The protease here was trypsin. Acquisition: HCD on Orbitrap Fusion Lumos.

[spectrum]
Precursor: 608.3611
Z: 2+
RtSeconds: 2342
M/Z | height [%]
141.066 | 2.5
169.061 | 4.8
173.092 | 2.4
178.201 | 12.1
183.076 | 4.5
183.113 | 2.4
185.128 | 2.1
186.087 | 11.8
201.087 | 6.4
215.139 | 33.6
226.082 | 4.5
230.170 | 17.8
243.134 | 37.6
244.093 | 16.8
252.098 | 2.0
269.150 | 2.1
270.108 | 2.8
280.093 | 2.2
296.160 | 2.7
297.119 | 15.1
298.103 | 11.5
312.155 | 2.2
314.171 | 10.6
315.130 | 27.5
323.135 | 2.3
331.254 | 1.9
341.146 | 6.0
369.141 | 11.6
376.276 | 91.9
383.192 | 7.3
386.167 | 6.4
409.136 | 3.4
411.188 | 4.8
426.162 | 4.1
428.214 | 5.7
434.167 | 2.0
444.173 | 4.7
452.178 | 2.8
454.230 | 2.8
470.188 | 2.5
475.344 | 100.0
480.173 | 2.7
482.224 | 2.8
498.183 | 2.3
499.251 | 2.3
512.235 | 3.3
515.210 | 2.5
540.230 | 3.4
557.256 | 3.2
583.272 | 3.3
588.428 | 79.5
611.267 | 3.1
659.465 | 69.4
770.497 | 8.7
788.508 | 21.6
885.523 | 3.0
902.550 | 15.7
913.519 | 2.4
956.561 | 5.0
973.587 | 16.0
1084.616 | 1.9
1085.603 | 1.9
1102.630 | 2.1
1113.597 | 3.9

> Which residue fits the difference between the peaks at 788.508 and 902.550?
The two peaks differ by 114.042; this matches asparagine (N), residue mass 114.043.

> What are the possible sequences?
1. IEANEALVK[TMT6plex]: 0.99

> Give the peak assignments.
173.092 = int(EA-CO) | 183.076 = int(EA-H2O) | 185.128 = int(AL) | 186.087 = int(AN) | 201.087 = int(EA) | 215.139 = a2 | 226.082 = int(NE-H2O) | 230.170 = tag ion | 243.134 = b2 | 244.093 = int(NE) | 296.160 = b3-H2O | 297.119 = int(EAN-H2O) | 314.171 = b3 | 315.130 = int(EAN) | 376.276 = y1 | 386.167 = int(ANEA) | 411.188 = b4-NH3 | 428.214 = b4 | 444.173 = int(EANE) | 475.344 = y2 | 540.230 = b5-NH3 | 557.256 = b5 | 588.428 = y3 | 611.267 = b6-NH3 | 659.465 = y4 | 770.497 = y5-H2O | 788.508 = y5 | 885.523 = y6-NH3 | 902.550 = y6 | 956.561 = y7-NH3 | 973.587 = y7 | 1084.616 = y8-H2O | 1085.603 = y8-NH3 | 1102.630 = y8

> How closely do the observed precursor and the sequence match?
The calculated m/z comes out at 608.3609, for an error of +0.3 ppm.

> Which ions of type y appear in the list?
y1, y2, y3, y4, y5, y6, y7 and y8.

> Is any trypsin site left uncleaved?
No missed cleavages.